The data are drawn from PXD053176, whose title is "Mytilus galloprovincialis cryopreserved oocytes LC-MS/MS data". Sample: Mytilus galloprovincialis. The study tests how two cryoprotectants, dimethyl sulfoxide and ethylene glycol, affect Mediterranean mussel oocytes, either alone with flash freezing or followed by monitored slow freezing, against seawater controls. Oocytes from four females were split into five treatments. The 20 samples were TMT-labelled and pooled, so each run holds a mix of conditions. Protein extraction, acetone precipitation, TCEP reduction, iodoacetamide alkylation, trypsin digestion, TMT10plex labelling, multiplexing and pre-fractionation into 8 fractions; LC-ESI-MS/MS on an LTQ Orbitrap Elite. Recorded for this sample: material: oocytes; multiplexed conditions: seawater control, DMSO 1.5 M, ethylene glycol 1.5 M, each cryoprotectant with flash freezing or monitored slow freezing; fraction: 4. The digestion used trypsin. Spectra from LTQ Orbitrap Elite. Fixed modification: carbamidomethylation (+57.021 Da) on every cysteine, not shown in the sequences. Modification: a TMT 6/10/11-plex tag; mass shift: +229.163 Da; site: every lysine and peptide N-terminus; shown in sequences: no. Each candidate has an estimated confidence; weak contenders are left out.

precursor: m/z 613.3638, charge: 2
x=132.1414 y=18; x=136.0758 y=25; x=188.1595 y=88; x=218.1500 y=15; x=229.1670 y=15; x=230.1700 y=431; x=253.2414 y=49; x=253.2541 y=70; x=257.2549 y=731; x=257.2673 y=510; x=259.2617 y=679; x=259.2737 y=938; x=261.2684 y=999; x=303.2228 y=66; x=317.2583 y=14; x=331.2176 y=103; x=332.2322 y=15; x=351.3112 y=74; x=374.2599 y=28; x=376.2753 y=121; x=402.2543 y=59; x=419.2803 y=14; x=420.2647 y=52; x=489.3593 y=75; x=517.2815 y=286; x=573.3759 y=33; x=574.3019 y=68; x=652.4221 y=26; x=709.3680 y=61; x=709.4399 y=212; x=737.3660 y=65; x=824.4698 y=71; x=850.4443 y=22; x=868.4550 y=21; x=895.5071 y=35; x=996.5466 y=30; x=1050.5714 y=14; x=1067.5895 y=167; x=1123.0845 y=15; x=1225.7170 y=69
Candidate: TADGIYK [0.50]; else TADGYIK [0.45]
The order of two neighbouring residues is in doubt.
Annotation under the best match: 136.0758: imm(Y) | 230.1700: intact tag | 303.2228: a1 | 331.2176: b1 | 374.2599: a2 | 376.2753: y1 | 402.2543: b2 | 517.2815: b3 | 574.3019: b4 | 652.4221: y3 | 709.4399: y4 | 824.4698: y5 | 850.4443: b6 | 895.5071: y6 | 1225.7170: precursor